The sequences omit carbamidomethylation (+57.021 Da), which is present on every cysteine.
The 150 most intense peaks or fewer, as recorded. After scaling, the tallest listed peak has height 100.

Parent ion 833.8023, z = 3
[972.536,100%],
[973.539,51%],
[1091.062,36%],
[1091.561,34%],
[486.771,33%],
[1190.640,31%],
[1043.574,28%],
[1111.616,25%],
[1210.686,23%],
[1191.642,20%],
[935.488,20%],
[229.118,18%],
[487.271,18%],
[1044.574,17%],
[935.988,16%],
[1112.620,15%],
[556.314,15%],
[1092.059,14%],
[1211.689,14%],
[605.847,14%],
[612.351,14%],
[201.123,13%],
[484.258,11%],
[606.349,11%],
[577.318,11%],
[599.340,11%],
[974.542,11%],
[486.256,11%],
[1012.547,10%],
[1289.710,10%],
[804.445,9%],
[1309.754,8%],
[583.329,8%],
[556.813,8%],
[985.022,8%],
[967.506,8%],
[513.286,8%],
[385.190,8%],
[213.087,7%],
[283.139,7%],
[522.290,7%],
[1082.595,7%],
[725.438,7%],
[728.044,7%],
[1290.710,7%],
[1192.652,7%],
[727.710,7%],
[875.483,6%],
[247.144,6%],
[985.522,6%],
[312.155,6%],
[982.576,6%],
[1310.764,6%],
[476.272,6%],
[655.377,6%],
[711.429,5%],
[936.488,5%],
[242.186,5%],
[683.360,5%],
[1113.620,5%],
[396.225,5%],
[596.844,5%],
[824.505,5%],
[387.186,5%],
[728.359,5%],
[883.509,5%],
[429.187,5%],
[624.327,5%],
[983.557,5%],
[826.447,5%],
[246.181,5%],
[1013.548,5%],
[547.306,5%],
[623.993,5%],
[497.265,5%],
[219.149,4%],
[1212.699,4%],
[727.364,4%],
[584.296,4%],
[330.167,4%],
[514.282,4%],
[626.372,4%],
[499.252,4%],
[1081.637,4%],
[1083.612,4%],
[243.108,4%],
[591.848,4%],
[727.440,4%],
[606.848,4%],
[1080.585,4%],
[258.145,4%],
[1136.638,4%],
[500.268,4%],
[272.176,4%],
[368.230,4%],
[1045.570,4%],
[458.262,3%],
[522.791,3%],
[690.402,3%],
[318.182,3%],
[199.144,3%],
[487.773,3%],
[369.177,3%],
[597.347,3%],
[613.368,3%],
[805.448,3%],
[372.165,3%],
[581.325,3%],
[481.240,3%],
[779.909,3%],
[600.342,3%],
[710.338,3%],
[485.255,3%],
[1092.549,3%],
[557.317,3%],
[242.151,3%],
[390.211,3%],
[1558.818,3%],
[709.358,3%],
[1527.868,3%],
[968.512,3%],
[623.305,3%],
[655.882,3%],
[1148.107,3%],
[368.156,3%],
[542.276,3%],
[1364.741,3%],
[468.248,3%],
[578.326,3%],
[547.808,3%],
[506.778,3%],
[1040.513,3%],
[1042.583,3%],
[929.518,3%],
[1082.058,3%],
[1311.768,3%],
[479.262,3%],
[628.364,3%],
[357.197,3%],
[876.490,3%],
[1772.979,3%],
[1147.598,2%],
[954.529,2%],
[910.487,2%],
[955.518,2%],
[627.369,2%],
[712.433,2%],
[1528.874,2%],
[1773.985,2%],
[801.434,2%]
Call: VETGVLKPGMVVVFAPANITTEVK
ID confidence: 0.99
PTMs: none
Formula: C114H191N27O33S
Calculated mass: 2498.3818 Da
Cleavages seen: 18 of 23
Identified fragments: y2 (246.181) | y4 (476.272) | y5 (577.318) | y6 (690.402) | y7 (804.445) | y8 (875.483) | y9 (972.536) | y9^2+ (486.771) | y10 (1043.574) | y10^2+ (522.290) | y11 (1190.640) | y12 (1289.710) | b2 (229.118) | b3 (330.167) | b4 (387.186) | b5 (486.256) | b6 (599.340) | b7 (727.440) | b10 (1012.547) | b10^2+ (506.778) | b11 (1111.616) | b11^2+ (556.314) | b12 (1210.686) | b12^2+ (605.847) | b13 (1309.754) | b13^2+ (655.377) | b15 (1527.868) | y4-H2O (458.262) | y9-H2O (954.529) | y9-NH3 (955.518) | y10-H2O^2+ (513.286) | y15-NH3^2+ (801.434) | b3-H2O (312.155) | b4-H2O (369.177) | b5-H2O (468.248) | b6-H2O (581.325) | b11-H2O^2+ (547.306) | b12-H2O^2+ (596.844) | a2 (201.123) | int VV (199.144) | int VF-CO (219.149) | int LK (242.186) | int VF (247.144) | int TGV (258.145) | int PAN (283.139) | int VFA (318.182) | int PGMV (385.190) | int PANI (396.225) | int PGMVV (484.258) | int PGMVVV (583.329) | y9^2+ M+1 (487.271) | y9^2+ M+2 (487.773) | y10^2+ M+1 (522.791) | b11-H2O^2+ M+1 (547.808) | b11^2+ M+1 (556.813) | b11^2+ M+2 (557.317) | y5 M+1 (578.326) | b12-H2O^2+ M+1 (597.347) | b6 M+1 (600.342) | b12^2+ M+1 (606.349) | b12^2+ M+2 (606.848) | b13^2+ M+1 (655.882) | y7 M+1 (805.448) | y8 M+1 (876.490) | y9 M+1 (973.539) | y9 M+2 (974.542) | b10 M+1 (1013.548) | y10 M+1 (1044.574) | y10 M+2 (1045.570) | b11 M+1 (1112.620) | b11 M+2 (1113.620) | y11 M+1 (1191.642) | y11 M+2 (1192.652) | b12 M+1 (1211.689) | b12 M+2 (1212.699) | y12 M+1 (1290.710) | b13 M+1 (1310.764) | b13 M+2 (1311.768) | b15 M+1 (1528.874)

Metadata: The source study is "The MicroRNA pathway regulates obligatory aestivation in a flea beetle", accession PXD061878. Material from Psylliodes chrysocephalus was analysed. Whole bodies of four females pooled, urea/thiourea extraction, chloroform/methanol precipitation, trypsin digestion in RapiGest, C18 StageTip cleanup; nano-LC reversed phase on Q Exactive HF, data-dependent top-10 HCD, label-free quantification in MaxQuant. Sample details: material: whole body, adult females (pool of 4). For digestion, trypsin was used. Fragmentation type: HCD.